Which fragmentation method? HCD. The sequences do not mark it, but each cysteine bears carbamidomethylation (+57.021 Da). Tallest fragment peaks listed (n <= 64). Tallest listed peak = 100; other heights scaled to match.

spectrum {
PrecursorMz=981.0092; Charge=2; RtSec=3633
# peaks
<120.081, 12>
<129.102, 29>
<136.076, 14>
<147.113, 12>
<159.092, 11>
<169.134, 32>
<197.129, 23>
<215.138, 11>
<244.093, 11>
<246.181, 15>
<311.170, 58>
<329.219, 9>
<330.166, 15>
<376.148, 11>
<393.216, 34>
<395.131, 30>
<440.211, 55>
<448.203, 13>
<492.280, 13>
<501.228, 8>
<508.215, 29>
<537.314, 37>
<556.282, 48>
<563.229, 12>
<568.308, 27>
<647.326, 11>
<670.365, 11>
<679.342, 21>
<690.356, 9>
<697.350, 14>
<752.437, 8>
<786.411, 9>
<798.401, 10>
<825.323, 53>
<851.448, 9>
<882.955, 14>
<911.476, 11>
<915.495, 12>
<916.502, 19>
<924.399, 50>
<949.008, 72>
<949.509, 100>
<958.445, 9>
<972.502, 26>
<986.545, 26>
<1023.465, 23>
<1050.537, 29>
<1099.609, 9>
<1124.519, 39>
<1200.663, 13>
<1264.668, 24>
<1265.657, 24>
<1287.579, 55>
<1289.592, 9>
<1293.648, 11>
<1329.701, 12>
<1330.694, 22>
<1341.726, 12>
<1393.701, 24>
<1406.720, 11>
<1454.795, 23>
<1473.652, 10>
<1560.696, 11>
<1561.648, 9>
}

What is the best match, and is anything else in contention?
PVNEKETLAYFIYM(ox)VK
Confidence: 99%
Runners-up: none close

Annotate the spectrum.
- 949.51: precursor-CH4SO^2 13C
- 949.01: precursor-CH4SO^2
- 311.17: b3
- 440.21: b4
- 556.28: y4
- 393.22: y3
- 169.13: a2
- 129.10: y1-H2O
- 1050.54: y8
- 568.31: b5
- 972.50: precursor-NH3^2
- 1393.70: y11
- 1264.67: y10
- 197.13: b2
- 679.34: b6-H2O
- 246.18: y2
- 136.08: immonium Y
- 882.96: y14^2
- 697.35: b6
- 1200.66: y10-CH4SO
- 492.28: y4-CH4SO
- 1329.70: y11-CH4SO
- 147.11: y1
- 120.08: immonium F
- 915.50: y7-CH4SO
- 911.48: b8
- 798.40: b7
- 329.22: y3-CH4SO
- 501.23: internal NEKE
- 752.44: y6-CH4SO

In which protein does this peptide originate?
Histone deacetylase complex subunit SAP30L (SAP30L, Q9HAJ7), residues 151 to 166.

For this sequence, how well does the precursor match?
Theory gives m/z 981.0081; the error is then +1.2 ppm.

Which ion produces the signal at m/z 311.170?
For m/z 311.170, the assignment is b3: the first 3 residues (PVN), charge 1+.